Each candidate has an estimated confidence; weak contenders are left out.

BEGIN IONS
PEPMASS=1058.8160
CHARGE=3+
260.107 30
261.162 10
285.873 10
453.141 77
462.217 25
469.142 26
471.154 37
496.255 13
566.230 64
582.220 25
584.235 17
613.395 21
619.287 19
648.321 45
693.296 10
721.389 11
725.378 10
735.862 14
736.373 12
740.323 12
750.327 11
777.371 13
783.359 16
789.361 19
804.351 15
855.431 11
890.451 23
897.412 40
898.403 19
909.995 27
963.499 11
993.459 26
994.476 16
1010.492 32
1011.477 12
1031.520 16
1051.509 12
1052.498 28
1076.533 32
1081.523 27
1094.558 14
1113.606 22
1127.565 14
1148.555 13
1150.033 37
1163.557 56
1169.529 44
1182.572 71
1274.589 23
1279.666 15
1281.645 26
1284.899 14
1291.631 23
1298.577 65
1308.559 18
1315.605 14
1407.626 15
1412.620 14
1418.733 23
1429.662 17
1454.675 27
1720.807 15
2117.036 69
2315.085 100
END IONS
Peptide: SEHPSVPEDDSQVAELYQSWLESVGEEK
Confidence: 0.90
PTMs: none | Elemental formula: C137H204N34O53 | Precursor mass error: -1.6 ppm | Share of listed intensity explained: 25% | Bond coverage: 11 of 27 | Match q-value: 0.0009 | Protein: Cytosolic Fe-S cluster assembly factor narfl (narfl, A2RRV9) | Measured neutral mass: 3173.426 Da
Fragment annotation: b23-H2O++ 1298.577 | y10 1163.557 | y6 648.321 | y9 1076.533 | y12 1454.675 | y4 462.217 | y11 1291.631 | y8 890.451 | y11-NH3 1274.589 | b6-H2O 619.287 | b12 1308.559 | b13 1407.626 | b16 1720.807 | b15++ 804.351 | y7 777.371

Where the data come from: The biological source of the sample is Danio rerio. Sample conditions: material: regenerating mandible tissue. The proteins were cleaved with trypsin. These spectra were measured on Q Exactive HF. These are deconvoluted peaks, so an ion of higher charge, the precursor included, can appear at its 1+ m/z.